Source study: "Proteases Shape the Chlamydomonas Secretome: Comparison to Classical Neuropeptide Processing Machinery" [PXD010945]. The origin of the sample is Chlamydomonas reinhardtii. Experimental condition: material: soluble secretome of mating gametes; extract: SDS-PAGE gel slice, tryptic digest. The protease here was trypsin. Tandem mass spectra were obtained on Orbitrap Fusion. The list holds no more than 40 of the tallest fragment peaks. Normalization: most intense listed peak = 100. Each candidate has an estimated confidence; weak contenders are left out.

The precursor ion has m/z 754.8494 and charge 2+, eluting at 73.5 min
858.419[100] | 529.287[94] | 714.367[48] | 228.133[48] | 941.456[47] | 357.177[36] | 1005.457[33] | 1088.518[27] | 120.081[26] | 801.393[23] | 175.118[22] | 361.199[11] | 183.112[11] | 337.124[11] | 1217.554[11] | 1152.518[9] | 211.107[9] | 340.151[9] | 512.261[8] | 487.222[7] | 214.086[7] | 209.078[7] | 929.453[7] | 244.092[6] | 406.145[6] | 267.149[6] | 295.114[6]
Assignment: LNEFM[+15.9949]GSGQPAWR
Match probability: 99%
Alternatives: none found
Chemical formula: C66H97N19O20S
Matched intensity: 89%
Bonds covered: 9 of 12
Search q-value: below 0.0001
From protein: Fumarylacetoacetase (CHLRE_17g732802v5, A0A2K3CR34)
Location: 74-86
Stretches of unproven order: L1-N2, G8-Q9, P10-A11
Peak labels:
imm(F)	120.081
y1	175.118
b2-NH3	211.107
b2	228.133
internal-NE	244.092
b3-NH3	340.151
b3	357.177
y2	361.199
b4-NH3	487.222
y4-NH3	512.261
y4	529.287
y6	714.367
y7	801.393
y8	858.419
y9-CH4SO	941.456
y9	1005.457
y10-CH4SO	1088.518
y10	1152.518